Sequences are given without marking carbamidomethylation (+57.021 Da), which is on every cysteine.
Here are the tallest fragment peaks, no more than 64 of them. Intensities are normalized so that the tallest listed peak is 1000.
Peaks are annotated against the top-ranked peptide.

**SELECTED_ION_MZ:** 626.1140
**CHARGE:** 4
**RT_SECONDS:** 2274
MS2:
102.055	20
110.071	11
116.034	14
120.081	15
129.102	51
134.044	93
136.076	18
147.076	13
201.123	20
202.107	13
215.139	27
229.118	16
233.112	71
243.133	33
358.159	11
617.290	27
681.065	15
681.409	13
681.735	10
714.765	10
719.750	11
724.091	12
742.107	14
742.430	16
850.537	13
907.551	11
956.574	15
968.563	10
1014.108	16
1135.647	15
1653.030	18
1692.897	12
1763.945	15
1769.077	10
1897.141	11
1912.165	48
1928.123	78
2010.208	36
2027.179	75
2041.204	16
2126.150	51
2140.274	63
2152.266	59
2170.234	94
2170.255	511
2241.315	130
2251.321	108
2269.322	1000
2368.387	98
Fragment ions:
- 134.044: y1
- 233.112: y2
- 243.133: b2
- 617.290: b5
- 1912.165: b16
- 2041.204: b17
- 2170.255: b18
- 724.091: b18³⁺
- 2269.322: b19
- 2368.387: b20
- 116.034: y1-H2O
- 968.563: b8-H2O
- 2152.266: b18-H2O
- 2251.321: b19-H2O
- 215.139: a2
- 2241.315: a19
- 201.123: internal TV
- 229.118: internal DI
- 358.159: internal VEE
- 102.055: Imm-E
Proposed sequence: LEMKDIKKTRKIKTVVEEVVD (fairly confident, 90%)
Modifications: none
Elemental formula: C110H197N29O34S
Theoretical neutral mass: 2500.4298 Da
Precursor error: -1.2 ppm
Matched intensity: 76%
Bond coverage: 7 of 20
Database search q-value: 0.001
From protein: Keratin, type I cytoskeletal 20 (Krt20, Q9D312)
Protein's organism: Mus musculus
Precursor neutral mass: 2500.427 Da

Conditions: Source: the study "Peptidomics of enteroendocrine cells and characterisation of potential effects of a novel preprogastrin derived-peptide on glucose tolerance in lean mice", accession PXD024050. This one is from Mus musculus. Protease treatment was omitted before the peptides were measured. The mass spectrometer used for acquisition was Q Exactive.